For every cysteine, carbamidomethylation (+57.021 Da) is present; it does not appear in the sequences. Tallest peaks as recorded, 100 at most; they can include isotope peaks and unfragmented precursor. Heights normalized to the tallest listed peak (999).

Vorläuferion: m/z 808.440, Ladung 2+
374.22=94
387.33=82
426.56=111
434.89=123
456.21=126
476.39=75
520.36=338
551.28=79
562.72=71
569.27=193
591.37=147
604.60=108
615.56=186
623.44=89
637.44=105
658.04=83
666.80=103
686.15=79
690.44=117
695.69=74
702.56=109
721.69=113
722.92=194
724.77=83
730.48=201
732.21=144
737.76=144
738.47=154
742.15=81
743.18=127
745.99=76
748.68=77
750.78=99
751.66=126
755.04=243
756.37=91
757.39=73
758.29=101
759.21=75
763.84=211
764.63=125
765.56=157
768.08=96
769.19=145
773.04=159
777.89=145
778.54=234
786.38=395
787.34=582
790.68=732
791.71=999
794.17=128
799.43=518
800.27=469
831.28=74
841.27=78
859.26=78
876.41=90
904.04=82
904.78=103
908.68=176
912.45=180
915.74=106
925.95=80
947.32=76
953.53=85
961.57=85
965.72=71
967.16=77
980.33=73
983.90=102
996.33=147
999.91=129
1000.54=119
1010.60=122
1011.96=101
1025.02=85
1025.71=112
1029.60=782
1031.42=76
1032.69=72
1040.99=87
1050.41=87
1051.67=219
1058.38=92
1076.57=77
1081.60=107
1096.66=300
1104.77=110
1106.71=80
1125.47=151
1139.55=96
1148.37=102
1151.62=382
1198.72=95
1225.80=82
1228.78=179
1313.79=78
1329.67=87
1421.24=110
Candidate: [Carbamyl]-QSQSLPDLLAPIYK
Confidence in the match: 90%
PTMs: carbamylation on the N-terminus
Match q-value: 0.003
Protein match: Galactose-1-phosphate uridylyltransferase (galT, P39575)
Location: 51-64
Precursor neutral mass: 1614.865 Da
Assigned peaks:
387.33 → b(3)
456.21 → b(4)-H2O
520.36 → y(4)
569.27 → b(5)-H2O
591.37 → y(5)
615.56 → y(11)²⁺
722.92 → y(13)²⁺
912.45 → b(8)
1025.71 → b(9)
1029.60 → y(9)
1096.66 → b(10)

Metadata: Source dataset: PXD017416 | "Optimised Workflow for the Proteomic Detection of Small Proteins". Sample: Bacillus subtilis subsp. subtilis str. 168. Sample conditions: strain: 168 trp+; material: cells; extract: Lys-C digest; method: LTQ Orbitrap Elite, CID. The experiment used CID for fragmentation. MS2 resolution: low (0.5 m/z tolerance).